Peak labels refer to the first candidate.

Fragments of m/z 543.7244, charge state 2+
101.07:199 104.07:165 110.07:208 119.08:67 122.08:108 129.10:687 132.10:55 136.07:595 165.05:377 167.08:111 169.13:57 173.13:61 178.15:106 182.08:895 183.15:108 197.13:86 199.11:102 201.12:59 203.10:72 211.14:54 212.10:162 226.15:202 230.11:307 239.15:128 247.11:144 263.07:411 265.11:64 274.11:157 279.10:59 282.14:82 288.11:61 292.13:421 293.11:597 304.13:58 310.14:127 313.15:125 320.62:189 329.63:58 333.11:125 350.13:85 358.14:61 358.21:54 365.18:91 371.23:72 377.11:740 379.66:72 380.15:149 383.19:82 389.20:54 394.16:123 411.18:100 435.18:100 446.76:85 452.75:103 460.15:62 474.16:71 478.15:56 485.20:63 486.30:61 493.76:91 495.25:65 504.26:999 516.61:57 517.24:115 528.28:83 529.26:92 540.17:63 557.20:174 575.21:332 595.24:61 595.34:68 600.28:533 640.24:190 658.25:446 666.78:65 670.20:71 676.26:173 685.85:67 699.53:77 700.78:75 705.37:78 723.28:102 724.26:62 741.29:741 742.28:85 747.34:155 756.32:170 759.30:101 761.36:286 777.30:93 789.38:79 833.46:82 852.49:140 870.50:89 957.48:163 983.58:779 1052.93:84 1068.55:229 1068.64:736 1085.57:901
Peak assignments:
mz,ion
101.07,immonium Q
136.07,immonium Y
182.08,y1
263.07,b2
292.13,y2-H2O
293.11,y2-NH3
310.14,y2
313.15,int. NPT
377.11,b3
394.16,y3-NH3
411.18,y3
474.16,b4
529.26,int. PTTTQ
557.20,b5-H2O
575.21,b5
658.25,b6-H2O
676.26,b6
759.30,b7-H2O
777.30,b7
Rank 1: M(ox)DNPTTTQY
How sure: 99%
Modifications: oxidation on M1; Explained intensity: 31%; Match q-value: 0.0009; Neutral mass: 1085.434 Da; Order not fixed by the main ion series: M1-D2

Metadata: Experimental condition: organism: Homo sapiens infected with Mycobacterium bovis BCG; strain: THP-1; material: macrophage-like cells (PMA-differentiated); treatment: infection with BCG-GFP; extract: HLA class I-bound peptides (W6/32 immunoprecipitation); fraction: pooled odd HPLC fractions. No enzymatic digestion preceded the measurement of these peptides. Instrument used: Orbitrap Fusion Lumos.